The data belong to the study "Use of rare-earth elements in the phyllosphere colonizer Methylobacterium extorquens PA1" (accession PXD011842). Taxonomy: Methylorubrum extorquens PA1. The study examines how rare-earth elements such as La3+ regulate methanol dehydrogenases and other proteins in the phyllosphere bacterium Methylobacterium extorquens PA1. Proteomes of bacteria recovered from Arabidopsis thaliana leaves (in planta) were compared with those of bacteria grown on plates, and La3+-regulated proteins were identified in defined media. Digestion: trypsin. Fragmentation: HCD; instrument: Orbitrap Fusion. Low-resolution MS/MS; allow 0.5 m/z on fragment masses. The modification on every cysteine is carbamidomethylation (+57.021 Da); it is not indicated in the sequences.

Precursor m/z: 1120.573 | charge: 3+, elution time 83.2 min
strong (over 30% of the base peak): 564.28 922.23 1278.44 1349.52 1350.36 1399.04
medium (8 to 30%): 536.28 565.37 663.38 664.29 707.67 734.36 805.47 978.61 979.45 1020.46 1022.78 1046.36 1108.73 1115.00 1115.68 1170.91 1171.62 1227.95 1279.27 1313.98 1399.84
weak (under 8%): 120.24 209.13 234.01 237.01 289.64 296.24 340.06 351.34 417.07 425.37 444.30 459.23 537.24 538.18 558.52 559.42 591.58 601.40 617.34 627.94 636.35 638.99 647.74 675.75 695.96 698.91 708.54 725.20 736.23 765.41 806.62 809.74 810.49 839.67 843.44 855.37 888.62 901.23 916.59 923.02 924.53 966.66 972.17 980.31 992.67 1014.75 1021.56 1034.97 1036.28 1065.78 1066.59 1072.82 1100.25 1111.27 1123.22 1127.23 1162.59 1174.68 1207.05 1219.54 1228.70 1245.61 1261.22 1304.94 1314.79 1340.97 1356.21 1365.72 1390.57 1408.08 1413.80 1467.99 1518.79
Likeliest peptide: [Gln->pyro-Glu]-QIAMHVAATNPTALDASGVDQAVVERESNILR
Confidence in the match: very strong, 99%
Calculated monoisotopic mass: 3358.6940 Da
Share of listed intensity explained: 60%
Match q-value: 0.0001
From protein: Elongation factor Ts (tsf, A9W4G4)
Position in protein: 188-219
Taxon: Methylorubrum extorquens
Observed mass: 3358.697 Da
Peaks accounted for: b3 at 296.24, y7(2+) at 444.30, a5 at 536.28, b5 at 564.28, b5 iso1 at 565.37, b6 at 663.38, b6 iso1 at 664.29, y12(2+) at 707.67, b7 at 734.36, b8 at 805.47, b8 iso1 at 806.62, b19(2+) at 916.59, y17(2+) at 922.23, y28(3+) at 978.61, b10 at 1020.46, b10 iso1 at 1021.56, y19(2+) at 1036.28, parent-18(3+) at 1115.00, y9 at 1115.68, b23(2+) at 1123.22, y22(2+) at 1170.91, y23(2+) at 1227.95, y24(2+) at 1278.44, y25(2+) at 1313.98, y26(2+) at 1349.52, y27(2+) at 1399.04, y12 at 1413.80